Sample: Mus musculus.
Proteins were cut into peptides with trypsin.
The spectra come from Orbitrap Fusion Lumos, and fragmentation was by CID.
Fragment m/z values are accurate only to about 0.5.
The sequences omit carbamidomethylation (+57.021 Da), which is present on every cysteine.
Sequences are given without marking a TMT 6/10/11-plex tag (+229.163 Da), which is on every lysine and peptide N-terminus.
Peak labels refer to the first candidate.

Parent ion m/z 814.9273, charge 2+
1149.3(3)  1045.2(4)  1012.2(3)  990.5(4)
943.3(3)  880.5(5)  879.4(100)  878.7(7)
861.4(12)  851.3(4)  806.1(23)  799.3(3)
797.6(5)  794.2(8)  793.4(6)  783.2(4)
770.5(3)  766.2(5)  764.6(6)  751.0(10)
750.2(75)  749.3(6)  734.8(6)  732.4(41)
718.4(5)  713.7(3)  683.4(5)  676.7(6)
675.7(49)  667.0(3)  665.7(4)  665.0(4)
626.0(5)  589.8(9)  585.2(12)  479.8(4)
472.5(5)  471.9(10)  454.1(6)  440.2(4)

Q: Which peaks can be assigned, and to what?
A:
b9++: 589.8
b11++: 675.7
b12++: 732.4
b5-NH3+: 749.3
y7+: 750.2
y7+ 13C: 751.0
b5+: 766.2
precursor-H2O++: 806.1
b6-H2O+: 861.4
b6+: 879.4
b6+ 13C: 880.5

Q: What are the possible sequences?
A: IHGQTIPSDGDIF
ID confidence: confident

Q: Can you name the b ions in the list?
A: b5, b6, b9, b11 and b12.

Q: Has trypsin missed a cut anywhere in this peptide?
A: None.

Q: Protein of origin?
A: Aldehyde dehydrogenase 1A1 (Aldh1a1, P24549), residues 140 to 152.

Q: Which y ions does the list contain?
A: y7.